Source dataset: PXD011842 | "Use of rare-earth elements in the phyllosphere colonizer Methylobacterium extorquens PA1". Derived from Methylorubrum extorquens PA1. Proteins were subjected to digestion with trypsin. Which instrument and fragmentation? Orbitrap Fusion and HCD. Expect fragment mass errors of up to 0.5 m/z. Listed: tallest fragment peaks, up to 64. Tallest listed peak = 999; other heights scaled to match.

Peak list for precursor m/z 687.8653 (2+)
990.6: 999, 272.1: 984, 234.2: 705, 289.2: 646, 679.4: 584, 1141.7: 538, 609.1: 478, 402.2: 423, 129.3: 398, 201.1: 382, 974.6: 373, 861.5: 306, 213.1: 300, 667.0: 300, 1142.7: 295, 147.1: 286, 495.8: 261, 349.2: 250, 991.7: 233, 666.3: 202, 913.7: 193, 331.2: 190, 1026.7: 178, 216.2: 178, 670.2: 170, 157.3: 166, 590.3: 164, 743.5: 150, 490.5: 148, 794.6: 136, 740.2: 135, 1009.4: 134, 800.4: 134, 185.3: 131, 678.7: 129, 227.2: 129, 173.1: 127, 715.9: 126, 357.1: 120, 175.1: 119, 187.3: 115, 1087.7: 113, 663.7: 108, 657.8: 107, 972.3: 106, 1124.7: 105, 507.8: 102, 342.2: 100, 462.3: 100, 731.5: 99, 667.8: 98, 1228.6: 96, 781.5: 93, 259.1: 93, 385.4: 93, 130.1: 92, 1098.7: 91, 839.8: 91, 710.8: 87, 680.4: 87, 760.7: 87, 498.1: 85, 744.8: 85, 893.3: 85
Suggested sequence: [+43.0058]-DSDRIIGLLDSK
How sure: 45%
Other candidates: nothing close
Measured neutral mass: 1373.716 Da
Matched peaks: 147.1 -> y1, 234.2 -> y2, 349.2 -> y3, 462.3 -> y4, 507.8 -> y9++, 609.1 -> y11++, 743.5 -> b6, 800.4 -> b7, 913.7 -> b8, 1026.7 -> b9, 1141.7 -> b10, 1228.6 -> b11, 129.3 -> y1-H2O, 216.2 -> y2-H2O, 331.2 -> y3-H2O, 1124.7 -> b10-NH3, 678.7 -> p-H2O++, 1142.7 -> b10 iso1